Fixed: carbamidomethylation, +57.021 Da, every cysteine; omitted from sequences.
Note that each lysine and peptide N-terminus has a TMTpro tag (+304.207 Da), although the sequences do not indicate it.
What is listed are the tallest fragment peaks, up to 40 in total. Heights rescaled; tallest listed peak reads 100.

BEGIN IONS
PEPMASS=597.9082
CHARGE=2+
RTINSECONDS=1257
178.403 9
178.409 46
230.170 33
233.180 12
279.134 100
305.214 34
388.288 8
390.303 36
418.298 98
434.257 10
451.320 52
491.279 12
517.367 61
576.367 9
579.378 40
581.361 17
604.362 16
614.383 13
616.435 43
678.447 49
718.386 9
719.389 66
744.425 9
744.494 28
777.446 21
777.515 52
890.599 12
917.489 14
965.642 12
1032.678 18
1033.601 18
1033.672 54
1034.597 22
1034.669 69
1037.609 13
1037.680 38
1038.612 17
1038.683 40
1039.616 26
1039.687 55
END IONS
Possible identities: unknown

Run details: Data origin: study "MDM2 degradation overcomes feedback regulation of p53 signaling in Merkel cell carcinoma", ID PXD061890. The sample was obtained from Homo sapiens. The protein sample was treated with trypsin for digestion. The fragmentation method was HCD, and the measurements were made on Orbitrap Fusion Lumos.